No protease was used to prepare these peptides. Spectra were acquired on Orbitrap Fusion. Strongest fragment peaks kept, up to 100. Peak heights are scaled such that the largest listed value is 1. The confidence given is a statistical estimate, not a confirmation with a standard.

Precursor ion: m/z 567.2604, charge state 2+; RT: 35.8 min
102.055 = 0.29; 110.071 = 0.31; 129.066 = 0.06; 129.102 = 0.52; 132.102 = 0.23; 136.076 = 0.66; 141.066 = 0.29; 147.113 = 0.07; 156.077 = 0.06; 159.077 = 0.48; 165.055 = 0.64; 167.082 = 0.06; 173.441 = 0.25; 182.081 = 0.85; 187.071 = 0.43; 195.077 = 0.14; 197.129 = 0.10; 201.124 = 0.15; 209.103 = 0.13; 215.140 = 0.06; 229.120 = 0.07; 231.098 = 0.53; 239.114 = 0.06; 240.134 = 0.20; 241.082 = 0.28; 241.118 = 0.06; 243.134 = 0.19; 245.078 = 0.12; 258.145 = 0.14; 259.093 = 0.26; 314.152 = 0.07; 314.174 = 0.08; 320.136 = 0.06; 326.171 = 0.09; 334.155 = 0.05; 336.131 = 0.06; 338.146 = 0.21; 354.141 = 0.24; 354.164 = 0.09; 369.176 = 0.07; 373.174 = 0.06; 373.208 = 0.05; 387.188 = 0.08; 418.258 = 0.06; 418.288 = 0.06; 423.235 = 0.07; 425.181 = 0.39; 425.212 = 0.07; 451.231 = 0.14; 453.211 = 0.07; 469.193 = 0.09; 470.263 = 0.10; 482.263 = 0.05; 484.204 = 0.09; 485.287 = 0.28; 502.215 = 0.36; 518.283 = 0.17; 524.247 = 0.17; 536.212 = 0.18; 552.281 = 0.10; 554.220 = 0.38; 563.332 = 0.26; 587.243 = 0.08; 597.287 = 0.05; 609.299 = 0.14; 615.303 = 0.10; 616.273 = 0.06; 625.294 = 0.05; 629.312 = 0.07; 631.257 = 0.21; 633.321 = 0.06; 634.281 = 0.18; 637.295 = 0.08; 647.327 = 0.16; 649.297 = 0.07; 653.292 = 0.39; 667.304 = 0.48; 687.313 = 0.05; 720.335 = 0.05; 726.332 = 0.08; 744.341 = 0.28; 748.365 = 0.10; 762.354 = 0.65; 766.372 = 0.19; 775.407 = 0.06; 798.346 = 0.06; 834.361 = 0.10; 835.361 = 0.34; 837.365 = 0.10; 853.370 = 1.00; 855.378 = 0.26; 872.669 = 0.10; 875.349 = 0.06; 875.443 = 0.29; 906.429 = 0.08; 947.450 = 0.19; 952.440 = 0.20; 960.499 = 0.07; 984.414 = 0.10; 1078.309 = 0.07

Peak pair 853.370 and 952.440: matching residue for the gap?
Taking the difference yields 99.070, in agreement with valine (V), residue mass 99.068.

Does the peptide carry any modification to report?
No modifications to list.

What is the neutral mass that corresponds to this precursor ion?
The calculation (m/z − 1.00728) × 2 returns 1132.506 Da.

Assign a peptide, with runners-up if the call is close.
GEIEAHTDVY
Match probability: 99%

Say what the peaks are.
  102.055 imm. E
  110.071 imm. H
  136.076 imm. Y
  159.077 a2
  182.081 y1
  187.071 b2
  320.136 internal EAH-H2O
  336.131 internal HTD-H2O
  338.146 internal EAH
  354.141 internal HTD
  425.181 internal AHTD
  451.231 internal IEAH
  453.211 internal HTDV
  609.299 a6
  616.273 y5-H2O
  634.281 y5
  637.295 b6
  687.313 y6-H2O
  720.335 b7-H2O
  834.361 y7
  835.361 b8-H2O
  853.370 b8
  947.450 y8
  952.440 b9